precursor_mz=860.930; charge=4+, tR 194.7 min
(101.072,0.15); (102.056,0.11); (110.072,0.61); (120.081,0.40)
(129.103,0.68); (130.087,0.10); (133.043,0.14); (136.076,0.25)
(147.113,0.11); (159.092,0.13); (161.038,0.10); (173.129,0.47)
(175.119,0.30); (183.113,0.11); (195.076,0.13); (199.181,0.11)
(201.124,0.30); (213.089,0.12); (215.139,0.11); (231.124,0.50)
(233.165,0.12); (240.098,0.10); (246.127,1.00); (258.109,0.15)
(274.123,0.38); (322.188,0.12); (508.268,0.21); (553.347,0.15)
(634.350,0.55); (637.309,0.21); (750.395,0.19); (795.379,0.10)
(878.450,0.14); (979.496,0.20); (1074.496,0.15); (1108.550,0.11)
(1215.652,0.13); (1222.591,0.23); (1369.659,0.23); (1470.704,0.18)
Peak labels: {"y1 +R": 175.12, "y2 +F": 322.19, "y3 +W": 508.27, "y4 +E": 637.31, "y5 +I": 750.40, "y6 +Q": 878.45, "y7 +T": 979.50, "y8 +E": 1108.55, "y9 +N": 1222.59, "y10 +F": 1369.66, "y11 +T": 1470.70, "b2 +C(+57.02)I": 274.12, "y12-H2O²⁺": 795.38, "b5-H2O": 634.35, "a1": 133.04, "a2": 246.13, "int(PN(+0.98))": 213.09, "int(TI)": 215.14, "int(QE-H2O)": 240.10, "int(QE)": 258.11, "imm(Q)": 101.07, "imm(E)": 102.06, "imm(H)": 110.07, "imm(F)": 120.08, "imm(W)": 159.09}
Rank 1: C(+57.02)IIKHPN(+0.98)GTQETILLNHTFNETQIEWFR (confidence 0.70); else C(+57.02)IIKHPNGTQETILLN(+0.98)HTFNETQIEWFR (confidence 0.10); else C(+57.02)IIKHPNGTQ(+0.98)ETILLNHTFNETQIEWFR (confidence 0.05)
Too few site-determining ions to place the modification firmly.
Species: Homo sapiens; Precursor neutral mass: 3439.691 Da

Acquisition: The sample was prepared from Homo sapiens. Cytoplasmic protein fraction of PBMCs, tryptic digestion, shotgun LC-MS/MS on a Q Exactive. Conditions of this sample: material: peripheral blood mononuclear cells; treatment: inflammatory stimulation; extract: cytoplasmic protein fraction; method: Q Exactive, shotgun LC-MS/MS. The enzyme used for digestion was trypsin. Which fragmentation method? HCD.